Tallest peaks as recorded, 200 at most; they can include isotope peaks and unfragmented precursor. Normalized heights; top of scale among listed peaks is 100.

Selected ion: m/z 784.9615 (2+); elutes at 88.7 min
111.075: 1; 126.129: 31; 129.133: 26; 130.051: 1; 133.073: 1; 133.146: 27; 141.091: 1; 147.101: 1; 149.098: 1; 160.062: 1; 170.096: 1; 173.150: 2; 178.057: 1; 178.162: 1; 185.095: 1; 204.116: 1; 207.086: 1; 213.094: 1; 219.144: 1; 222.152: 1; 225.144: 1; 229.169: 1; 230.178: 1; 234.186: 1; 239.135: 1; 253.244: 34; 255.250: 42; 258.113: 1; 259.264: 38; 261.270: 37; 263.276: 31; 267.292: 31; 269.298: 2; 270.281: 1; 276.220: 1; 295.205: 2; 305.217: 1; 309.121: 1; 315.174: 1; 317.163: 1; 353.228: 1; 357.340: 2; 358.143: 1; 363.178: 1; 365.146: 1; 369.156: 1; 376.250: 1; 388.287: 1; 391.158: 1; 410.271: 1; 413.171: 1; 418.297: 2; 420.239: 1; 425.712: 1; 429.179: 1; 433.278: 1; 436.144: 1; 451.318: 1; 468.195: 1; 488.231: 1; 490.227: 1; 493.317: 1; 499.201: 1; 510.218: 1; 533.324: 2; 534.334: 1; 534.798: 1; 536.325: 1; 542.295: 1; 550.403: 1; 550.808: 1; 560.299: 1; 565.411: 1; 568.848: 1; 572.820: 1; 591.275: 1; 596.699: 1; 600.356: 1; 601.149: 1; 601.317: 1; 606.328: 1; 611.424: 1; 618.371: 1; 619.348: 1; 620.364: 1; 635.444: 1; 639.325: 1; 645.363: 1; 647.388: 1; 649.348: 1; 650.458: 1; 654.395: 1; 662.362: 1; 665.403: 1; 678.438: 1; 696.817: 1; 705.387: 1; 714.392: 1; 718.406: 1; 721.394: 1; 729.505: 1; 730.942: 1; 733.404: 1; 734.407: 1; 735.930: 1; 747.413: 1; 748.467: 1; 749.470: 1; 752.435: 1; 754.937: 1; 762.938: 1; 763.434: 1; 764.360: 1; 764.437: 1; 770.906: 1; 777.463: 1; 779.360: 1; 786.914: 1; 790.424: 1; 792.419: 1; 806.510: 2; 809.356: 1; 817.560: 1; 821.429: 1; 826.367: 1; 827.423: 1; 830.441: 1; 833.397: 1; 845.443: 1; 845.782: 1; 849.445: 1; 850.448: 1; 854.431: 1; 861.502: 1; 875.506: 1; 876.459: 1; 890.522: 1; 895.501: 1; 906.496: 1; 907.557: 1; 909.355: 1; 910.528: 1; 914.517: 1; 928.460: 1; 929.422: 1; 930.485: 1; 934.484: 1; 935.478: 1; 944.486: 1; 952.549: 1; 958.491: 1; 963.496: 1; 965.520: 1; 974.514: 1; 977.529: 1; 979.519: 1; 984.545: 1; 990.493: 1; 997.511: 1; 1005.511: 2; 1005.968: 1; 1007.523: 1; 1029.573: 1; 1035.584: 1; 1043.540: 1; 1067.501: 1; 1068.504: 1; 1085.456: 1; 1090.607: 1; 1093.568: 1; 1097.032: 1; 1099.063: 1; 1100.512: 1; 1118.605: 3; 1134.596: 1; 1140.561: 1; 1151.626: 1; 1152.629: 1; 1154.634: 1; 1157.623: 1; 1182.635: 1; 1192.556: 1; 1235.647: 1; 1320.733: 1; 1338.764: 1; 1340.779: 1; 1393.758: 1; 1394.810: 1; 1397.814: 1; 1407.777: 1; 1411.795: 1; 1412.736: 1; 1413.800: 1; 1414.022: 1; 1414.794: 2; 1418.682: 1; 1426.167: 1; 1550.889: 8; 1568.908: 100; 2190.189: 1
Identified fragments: y1 451.318, y3 635.444, y5 806.510, y6 907.557, y8 1151.626, b1 418.297, b2 533.324, b3 662.362, b6 934.484, b7 1005.511, b8 1118.605, y6-NH3 890.522, y8-NH3 1134.596, a8 1090.607, precursor 1568.908, reporter ion 126.129, reporter ion 129.133, reporter ion 133.146, y8 13C 1152.629
Ranking: {"(+304.21)-LDETGNALK(+304.21)": "90%"}
Intensity explained: 40%
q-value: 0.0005
Taxon: Cricetulus griseus

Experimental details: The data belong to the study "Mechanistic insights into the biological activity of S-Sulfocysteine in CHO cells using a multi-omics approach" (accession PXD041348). Taxonomy: Cricetulus griseus. Recorded for this sample: run type: fraction series; strain: CHO-K1 GS; material: cells; extract: tryptic peptides, high pH reversed-phase fraction; fraction: fraction 2. Digestion of the proteins employed trypsin. MS/MS acquired on timsTOF Pro.